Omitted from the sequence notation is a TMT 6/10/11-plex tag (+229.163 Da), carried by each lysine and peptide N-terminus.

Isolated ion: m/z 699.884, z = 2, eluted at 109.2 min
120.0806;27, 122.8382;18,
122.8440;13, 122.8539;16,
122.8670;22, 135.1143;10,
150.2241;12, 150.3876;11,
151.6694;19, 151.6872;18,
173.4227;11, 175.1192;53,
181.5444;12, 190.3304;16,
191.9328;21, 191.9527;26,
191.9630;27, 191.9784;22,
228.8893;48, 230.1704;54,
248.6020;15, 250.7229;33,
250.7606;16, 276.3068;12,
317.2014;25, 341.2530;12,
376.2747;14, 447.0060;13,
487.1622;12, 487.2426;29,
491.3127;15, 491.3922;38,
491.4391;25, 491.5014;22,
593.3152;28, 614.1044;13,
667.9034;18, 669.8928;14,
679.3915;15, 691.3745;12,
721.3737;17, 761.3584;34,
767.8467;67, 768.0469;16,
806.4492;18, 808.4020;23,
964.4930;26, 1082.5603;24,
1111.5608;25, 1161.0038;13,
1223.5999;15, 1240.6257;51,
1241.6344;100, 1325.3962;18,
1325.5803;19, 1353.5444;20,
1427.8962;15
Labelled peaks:
mz,ion
120.0806,imm(F)
175.1192,y1
230.1704,intact tag
317.2014,b1
593.3152,b3
691.3745,prec-NH3^2+
721.3737,b4
806.4492,y7
808.4020,b5
964.4930,b7
1082.5603,y9
1111.5608,b8
Sequences that fit:
1. SFEQSVGFLR - 99%
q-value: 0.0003
Precursor neutral mass: 1397.753 Da
Order not shown by the fragments: F2-E3, V6-G7

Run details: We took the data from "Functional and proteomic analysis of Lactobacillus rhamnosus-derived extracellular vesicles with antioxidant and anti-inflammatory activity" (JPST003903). This sample is of Lacticaseibacillus rhamnosus origin. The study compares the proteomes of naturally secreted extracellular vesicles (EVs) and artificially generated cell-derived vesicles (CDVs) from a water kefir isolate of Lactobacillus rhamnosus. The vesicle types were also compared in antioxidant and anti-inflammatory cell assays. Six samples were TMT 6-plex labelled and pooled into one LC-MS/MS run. Recorded for this sample: strain: BS-Pro-8 (KCTC 15876BP); material: bacterial vesicles (extracellular vesicles and cell-derived vesicles, pooled); method: TMT 6-plex, nano-LC C18, Orbitrap Exploris 480; tmt channels: extracellular vesicles and cell-derived vesicles. The enzyme used for digestion was trypsin. These are HCD spectra.